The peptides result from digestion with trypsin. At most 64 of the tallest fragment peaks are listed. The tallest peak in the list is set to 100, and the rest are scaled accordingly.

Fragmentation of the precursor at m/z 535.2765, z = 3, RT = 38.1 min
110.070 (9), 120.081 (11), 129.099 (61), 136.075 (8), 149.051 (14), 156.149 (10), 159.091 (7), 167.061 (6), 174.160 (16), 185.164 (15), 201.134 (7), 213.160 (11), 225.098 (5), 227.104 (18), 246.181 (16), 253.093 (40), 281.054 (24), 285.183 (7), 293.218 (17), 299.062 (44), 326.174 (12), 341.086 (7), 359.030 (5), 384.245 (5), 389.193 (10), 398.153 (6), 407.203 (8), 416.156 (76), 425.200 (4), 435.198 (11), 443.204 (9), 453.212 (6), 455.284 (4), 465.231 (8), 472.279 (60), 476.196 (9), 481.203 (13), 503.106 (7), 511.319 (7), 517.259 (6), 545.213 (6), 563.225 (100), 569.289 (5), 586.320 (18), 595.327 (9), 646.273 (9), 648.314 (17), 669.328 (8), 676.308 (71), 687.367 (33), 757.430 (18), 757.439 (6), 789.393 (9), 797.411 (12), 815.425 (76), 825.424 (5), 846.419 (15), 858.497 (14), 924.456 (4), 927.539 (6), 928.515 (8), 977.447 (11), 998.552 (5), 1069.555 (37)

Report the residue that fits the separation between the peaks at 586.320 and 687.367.
gap=101.047; residue=threonine (T); residue mass=101.048

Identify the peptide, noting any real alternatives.
DHYFILGATNPEVK (confidence 99%)

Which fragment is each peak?
110.070 = imm H, 120.081 = imm F, 136.075 = imm Y, 225.098 = a2, 227.104 = int(PE), 246.181 = y2, 253.093 = b2, 416.156 = b3, 472.279 = y4, 545.213 = b4-H2O, 563.225 = b4, 569.289 = y5-NH3, 586.320 = y5, 648.314 = a5, 676.308 = b5, 687.367 = y6, 789.393 = b6, 797.411 = y8-H2O, 815.425 = y8, 846.419 = b7, 928.515 = y9

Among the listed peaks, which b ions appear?
b2, b3, b4, b5, b6 and b7.